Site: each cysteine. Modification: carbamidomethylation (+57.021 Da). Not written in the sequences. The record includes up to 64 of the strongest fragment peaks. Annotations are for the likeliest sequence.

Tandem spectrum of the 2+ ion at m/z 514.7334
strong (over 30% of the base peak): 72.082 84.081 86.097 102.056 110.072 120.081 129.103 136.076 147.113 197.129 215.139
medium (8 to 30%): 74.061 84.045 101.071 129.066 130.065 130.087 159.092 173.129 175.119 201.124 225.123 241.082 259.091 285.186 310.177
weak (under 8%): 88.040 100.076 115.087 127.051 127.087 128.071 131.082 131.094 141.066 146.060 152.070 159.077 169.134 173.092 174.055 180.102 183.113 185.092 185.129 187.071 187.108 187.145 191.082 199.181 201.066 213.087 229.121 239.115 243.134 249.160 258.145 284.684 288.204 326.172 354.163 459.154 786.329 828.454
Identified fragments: none made
Candidate: none found
Measured neutral mass: 1027.452 Da

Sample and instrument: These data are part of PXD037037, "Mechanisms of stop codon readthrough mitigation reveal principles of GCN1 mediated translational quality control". The study's record names Caenorhabditis elegans and Homo sapiens. Protease: trypsin. The fragmentation method was HCD, and the measurements were made on Q Exactive HF.